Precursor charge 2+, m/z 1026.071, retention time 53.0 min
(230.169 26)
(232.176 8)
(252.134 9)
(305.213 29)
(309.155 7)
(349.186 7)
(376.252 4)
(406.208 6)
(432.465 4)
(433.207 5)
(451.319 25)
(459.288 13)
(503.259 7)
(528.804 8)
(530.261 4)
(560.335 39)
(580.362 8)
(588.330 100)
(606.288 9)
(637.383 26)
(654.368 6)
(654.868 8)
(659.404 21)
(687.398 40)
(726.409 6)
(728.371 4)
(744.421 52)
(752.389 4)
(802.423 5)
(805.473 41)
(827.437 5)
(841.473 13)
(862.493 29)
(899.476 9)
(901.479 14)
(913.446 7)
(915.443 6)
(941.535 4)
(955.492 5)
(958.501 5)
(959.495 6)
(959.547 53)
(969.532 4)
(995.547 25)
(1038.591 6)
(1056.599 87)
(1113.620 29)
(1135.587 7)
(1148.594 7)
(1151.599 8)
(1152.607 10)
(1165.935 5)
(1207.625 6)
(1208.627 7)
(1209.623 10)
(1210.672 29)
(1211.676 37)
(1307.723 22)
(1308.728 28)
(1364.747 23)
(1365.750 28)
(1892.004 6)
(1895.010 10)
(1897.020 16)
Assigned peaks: 451.32 y1 +K(tmtpro) | 580.36 y2 +E | 637.38 y3 +G | 805.47 y5 +PA | 862.49 y6 +G | 959.55 y7 +P | 1056.60 y8 +P | 528.80 y8 2+ | 1113.62 y9 +G | 1210.67 y10 +P | 1307.72 y11 +P | 654.37 y11 2+ | 1364.75 y12 +G | 459.29 b2 +(tmtpro)-PG | 588.33 b3 +E | 687.40 b4 +V | 744.42 b5 +G | 841.47 b6 +P | 995.55 b8 +PG | 941.54 y7-H2O | 1038.59 y8-H2O | 726.41 b5-H2O | 560.34 a3 | 659.40 a4 | 252.13 internal GPP | 309.16 internal GPPG | 349.19 internal PPGP | 406.21 internal PGPPG | 503.26 internal PPGPPG | 305.21 cleaved tag | 654.87 y11 2+ 13C | 1211.68 y10 13C | 1308.73 y11 13C | 1365.75 y12 13C
Proposed sequence: (tmtpro)-PGEVGPPGPPGPAGEK(tmtpro) [secure, 99%]
Formula: C80[13C]14H149N19[15N]4O27 | Monoisotopic mass: 2050.1344 Da | Intensity explained: 79% | Cleavages seen: 13 of 15 | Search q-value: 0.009 | Stretches of unproven order: P1-G2, P12-A13

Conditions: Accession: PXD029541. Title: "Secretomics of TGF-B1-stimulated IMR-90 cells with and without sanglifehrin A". The sample was obtained from Homo sapiens. Sample details: strain: IMR-90; material: lung fibroblast culture supernatant (secretome); method: TMT multiplexed, Orbitrap Fusion Lumos; extract: tryptic peptides. Digestion: trypsin.